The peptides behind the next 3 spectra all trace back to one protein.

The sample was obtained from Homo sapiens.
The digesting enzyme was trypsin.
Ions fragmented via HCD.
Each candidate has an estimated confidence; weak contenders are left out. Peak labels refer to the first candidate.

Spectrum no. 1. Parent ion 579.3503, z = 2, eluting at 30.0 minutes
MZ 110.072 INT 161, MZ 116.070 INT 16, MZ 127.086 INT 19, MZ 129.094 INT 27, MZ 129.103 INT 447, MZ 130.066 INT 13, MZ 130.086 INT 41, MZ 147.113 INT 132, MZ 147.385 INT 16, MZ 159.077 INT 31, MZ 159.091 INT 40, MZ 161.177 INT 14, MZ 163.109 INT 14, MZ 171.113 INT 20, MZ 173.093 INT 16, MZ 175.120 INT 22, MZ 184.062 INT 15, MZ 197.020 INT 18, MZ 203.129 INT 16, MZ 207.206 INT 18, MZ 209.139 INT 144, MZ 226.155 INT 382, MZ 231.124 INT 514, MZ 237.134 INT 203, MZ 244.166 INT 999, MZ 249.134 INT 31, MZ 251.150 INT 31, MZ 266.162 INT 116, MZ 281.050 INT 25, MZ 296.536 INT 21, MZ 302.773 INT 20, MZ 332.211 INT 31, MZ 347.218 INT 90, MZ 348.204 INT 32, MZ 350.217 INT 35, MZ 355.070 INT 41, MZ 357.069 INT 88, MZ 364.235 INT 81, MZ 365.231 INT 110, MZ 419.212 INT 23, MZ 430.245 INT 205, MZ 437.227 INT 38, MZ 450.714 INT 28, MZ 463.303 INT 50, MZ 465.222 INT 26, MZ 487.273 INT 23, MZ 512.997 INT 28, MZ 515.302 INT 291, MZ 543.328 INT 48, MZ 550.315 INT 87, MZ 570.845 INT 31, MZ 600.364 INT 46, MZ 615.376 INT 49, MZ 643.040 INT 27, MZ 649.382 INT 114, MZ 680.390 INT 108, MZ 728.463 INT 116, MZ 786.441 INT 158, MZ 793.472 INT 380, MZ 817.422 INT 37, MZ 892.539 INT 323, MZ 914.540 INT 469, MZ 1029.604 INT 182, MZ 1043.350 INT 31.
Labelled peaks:
| m/z | ion |
|---|---|
| 110.072 | Imm-H |
| 129.103 | y1-H2O |
| 130.086 | y1-NH3 |
| 147.113 | y1 |
| 159.091 | Imm-W |
| 209.139 | int HV-CO |
| 226.155 | y2-H2O |
| 237.134 | int HV |
| 244.166 | y2 |
| 249.134 | b2-NH3 |
| 251.150 | int LH |
| 266.162 | b2 |
| 347.218 | b3-H2O |
| 348.204 | b3-NH3 |
| 350.217 | int HVL |
| 364.235 | int LHL |
| 365.231 | b3 |
| 430.245 | y3 |
| 437.227 | int HLW |
| 463.303 | int VLHL |
| 515.302 | y8^2 |
| 543.328 | y4 |
| 550.315 | int LHLW |
| 570.845 | prec-NH3^2 |
| 615.376 | b5 |
| 680.390 | y5 |
| 728.463 | b6 |
| 793.472 | y6 |
| 892.539 | y7 |
| 914.540 | b7 |
| 1029.604 | y8 |
Proposed sequence: KHVLHLWPK
ID confidence: 0.99
Competing matches: nothing close

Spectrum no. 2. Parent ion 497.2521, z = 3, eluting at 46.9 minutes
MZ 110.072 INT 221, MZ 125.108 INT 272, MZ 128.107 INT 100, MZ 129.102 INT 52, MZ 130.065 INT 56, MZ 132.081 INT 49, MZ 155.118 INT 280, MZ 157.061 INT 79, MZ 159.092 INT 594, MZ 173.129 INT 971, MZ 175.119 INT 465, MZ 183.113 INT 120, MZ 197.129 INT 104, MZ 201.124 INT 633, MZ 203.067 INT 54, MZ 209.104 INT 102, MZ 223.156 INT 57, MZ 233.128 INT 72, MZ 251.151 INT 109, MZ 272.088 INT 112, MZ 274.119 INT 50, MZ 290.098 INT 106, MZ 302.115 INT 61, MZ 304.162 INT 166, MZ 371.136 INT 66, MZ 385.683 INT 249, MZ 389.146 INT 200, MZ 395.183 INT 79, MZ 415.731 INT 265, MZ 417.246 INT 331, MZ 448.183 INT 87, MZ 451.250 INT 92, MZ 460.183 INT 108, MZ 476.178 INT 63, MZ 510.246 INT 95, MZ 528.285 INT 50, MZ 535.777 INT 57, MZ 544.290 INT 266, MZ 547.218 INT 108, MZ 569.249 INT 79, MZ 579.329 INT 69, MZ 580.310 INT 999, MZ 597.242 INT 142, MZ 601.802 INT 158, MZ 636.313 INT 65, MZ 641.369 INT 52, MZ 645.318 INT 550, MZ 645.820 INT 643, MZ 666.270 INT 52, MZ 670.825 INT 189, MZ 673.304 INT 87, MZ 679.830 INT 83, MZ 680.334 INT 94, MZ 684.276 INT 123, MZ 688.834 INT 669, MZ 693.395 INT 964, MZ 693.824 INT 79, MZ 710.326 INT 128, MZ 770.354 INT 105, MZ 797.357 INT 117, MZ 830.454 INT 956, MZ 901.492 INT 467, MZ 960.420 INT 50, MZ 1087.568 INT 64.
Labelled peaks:
| m/z | ion |
|---|---|
| 110.072 | Imm-H |
| 159.092 | Imm-W |
| 173.129 | a2 |
| 175.119 | y1 |
| 183.113 | b2-H2O |
| 201.124 | b2 |
| 203.067 | int SD |
| 209.104 | int AH |
| 223.156 | int HL-CO |
| 251.151 | int HL |
| 272.088 | int SSD-H2O |
| 274.119 | int DW-CO |
| 290.098 | int SSD |
| 302.115 | int DW |
| 304.162 | y2 |
| 371.136 | int SDW-H2O |
| 389.146 | int SDW |
| 395.183 | int WAH |
| 415.731 | y6^2 |
| 417.246 | y3 |
| 451.250 | y7^2 |
| 460.183 | int SDWA |
| 476.178 | int SSDW |
| 535.777 | y8-NH3^2 |
| 544.290 | y8^2 |
| 580.310 | y4 |
| 601.802 | y9^2 |
| 636.313 | y10-H2O^2 |
| 645.318 | y10^2 |
| 645.820 | y10^2 isotope |
| 679.830 | y11-H2O^2 |
| 680.334 | y11-H2O^2 isotope |
| 688.834 | y11^2 |
| 693.395 | y5 |
| 797.357 | b7 |
| 830.454 | y6 |
| 901.492 | y7 |
| 1087.568 | y8 |
Proposed sequence: LSSDWAHLYLQ(deam)R
ID confidence: 0.99
Competing matches: nothing close

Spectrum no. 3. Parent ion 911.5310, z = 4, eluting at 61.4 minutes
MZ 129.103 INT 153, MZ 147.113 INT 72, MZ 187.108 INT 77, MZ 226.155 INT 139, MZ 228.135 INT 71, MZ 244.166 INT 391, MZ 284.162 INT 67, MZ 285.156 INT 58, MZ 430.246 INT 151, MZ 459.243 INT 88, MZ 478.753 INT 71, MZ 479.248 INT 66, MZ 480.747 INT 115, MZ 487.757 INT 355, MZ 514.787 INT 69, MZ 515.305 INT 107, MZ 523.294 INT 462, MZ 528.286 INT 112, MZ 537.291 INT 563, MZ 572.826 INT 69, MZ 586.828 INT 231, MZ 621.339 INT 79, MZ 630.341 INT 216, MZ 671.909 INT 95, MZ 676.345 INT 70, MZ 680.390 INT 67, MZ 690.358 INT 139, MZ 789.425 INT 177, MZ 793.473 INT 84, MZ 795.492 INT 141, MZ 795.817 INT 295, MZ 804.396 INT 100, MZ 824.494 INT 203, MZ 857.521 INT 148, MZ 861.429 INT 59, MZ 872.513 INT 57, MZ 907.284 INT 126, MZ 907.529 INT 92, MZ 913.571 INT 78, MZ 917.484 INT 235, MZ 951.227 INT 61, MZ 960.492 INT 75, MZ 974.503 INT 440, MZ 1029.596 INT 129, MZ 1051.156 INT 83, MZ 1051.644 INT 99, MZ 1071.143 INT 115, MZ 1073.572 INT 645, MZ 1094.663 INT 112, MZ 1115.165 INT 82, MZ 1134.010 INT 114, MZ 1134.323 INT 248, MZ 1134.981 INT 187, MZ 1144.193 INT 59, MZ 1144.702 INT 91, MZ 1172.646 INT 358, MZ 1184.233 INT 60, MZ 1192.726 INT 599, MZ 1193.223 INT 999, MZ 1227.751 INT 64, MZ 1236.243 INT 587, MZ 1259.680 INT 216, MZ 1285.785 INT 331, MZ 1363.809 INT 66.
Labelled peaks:
| m/z | ion |
|---|---|
| 129.103 | y1-H2O |
| 147.113 | y1 |
| 187.108 | int VS |
| 226.155 | y2-H2O |
| 228.135 | int VQ |
| 244.166 | y2 |
| 284.162 | int VSP |
| 285.156 | int VQG |
| 430.246 | y3 |
| 459.243 | b8^2 |
| 478.753 | b9-H2O^2 |
| 479.248 | b9-NH3^2 |
| 487.757 | b9^2 |
| 515.305 | y8^2 |
| 528.286 | b10-H2O^2 |
| 537.291 | b10^2 |
| 586.828 | b11^2 |
| 621.339 | b12-H2O^2 |
| 630.341 | b12^2 |
| 671.909 | y11^2 |
| 680.390 | y5 |
| 690.358 | b6 |
| 789.425 | b7 |
| 793.473 | y6 |
| 795.492 | y20^3 |
| 824.494 | y21^3 |
| 857.521 | y22^3 |
| 907.284 | prec-NH3^4 |
| 907.529 | prec-NH3^4 isotope |
| 917.484 | b8 |
| 974.503 | b9 |
| 1029.596 | y8 |
| 1051.156 | y17^2 |
| 1073.572 | b10 |
| 1094.663 | y18^2 |
| 1144.193 | y19^2 |
| 1144.702 | y19^2 isotope |
| 1172.646 | b11 |
| 1192.726 | y20^2 |
| 1193.223 | y20^2 isotope |
| 1236.243 | y21^2 |
| 1259.680 | b12 |
| 1285.785 | y10 |
| 1363.809 | y24^2 |
Proposed sequence: LSFRGEVQGVVSPVSYLLQLKGKKHVLHLWPK
ID confidence: 0.99
Competing matches: nothing close

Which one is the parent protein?
Disintegrin and metalloproteinase domain-containing protein 30 (ADAM30, Q9UKF2).

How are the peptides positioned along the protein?
LSFRGEVQGVVSPVSYLLQLKGKKHVLHLWPK (49-80), KHVLHLWPK (72-80), LSSDWAHLYLQR (288-299).

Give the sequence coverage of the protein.
That is 44 of 790 residues, so 6%.